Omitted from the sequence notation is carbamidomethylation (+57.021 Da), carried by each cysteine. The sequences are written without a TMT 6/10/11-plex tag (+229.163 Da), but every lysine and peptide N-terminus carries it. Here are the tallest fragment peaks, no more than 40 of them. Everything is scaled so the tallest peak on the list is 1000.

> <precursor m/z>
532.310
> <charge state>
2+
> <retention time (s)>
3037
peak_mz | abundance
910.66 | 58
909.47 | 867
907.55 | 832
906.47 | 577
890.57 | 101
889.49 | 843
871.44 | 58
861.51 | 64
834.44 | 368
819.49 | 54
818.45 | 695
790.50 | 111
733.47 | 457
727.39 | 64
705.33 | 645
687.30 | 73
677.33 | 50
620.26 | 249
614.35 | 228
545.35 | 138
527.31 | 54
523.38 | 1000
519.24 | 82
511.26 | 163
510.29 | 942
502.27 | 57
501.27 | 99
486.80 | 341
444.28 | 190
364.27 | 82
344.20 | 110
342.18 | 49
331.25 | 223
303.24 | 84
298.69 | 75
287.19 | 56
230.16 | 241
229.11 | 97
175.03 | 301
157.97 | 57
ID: TLTCLAR
Chance of being right: 99%
Mods: only the fixed ones
Formula: C42[13C]4H83N12[15N]O13S
Calculated mass: 1062.6059 Da
Neutral mass: 1062.605 Da
Specificity: one end was not made by the enzyme
Assignments: y1+ (175.03), y2-NH3+ (229.11), a1+ (303.24), b1+ (331.25), y3-NH3+ (342.18), b2+ (444.28), y4-H2O+ (501.27), y4+ (519.24), precursor-H2O++ (523.38), b3-H2O+ (527.31), b3+ (545.35), y5+ (620.26), a4+ (677.33), b4-H2O+ (687.30), b4+ (705.33), y6+ (733.47), a5+ (790.50), b5+ (818.45), b5+ isotope (819.49), a6+ (861.51), b6-H2O+ (871.44), b6+ (889.49), b6+ isotope (890.57)

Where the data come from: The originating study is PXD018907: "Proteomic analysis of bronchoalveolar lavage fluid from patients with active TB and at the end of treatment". Organism(s): Homo sapiens. Experimental condition: material: bronchoalveolar lavage fluid supernatant; mixed groups: active TB pretreatment and end of treatment in one TMT set; extract: albumin and IgG depleted, C18 StageTip fractionated peptides; fraction: fraction 5. Protease for the digest: trypsin. Data were collected with CID fragmentation on Orbitrap Fusion Lumos. Fragment masses are of low resolution, good to about 0.5 m/z.